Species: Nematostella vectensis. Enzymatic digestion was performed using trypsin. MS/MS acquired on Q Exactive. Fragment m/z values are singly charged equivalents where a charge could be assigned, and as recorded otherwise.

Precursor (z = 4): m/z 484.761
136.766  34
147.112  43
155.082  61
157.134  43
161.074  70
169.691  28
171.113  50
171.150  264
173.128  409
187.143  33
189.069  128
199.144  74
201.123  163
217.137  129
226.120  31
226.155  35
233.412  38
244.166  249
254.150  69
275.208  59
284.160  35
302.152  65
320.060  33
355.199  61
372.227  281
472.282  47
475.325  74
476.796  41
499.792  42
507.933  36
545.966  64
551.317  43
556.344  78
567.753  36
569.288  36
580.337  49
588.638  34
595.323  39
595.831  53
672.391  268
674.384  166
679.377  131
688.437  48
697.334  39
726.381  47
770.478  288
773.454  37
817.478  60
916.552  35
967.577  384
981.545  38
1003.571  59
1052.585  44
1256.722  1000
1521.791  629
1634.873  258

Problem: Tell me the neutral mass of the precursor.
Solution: In daltons, 1935.015, from (m/z − 1.00728) × 4.

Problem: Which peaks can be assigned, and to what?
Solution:
147.11  y1
275.21  y2
674.38  y6
773.45  y7
981.55  y9
1052.59  y10
595.32  y11(2+)
1521.79  y14
507.93  y14(3+)
1634.87  y15
171.11  b2
302.15  b3

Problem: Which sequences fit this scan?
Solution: LGMLANFHAAHVGDNLKK
How sure: 99%

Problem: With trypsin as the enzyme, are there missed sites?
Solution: Missed cleavage count: 1; located after K17.

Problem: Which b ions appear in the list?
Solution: b2 and b3.

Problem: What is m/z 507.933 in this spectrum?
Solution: m/z 507.933 is labelled y14(3+), which refers to the last 14 residues (ANFHAAHVGDNLKK), charge 3+.

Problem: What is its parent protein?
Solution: Ferroptosis suppressor protein 1 (NEMVEDRAFT_v1g164994, A7S0N6), residues 244 to 261.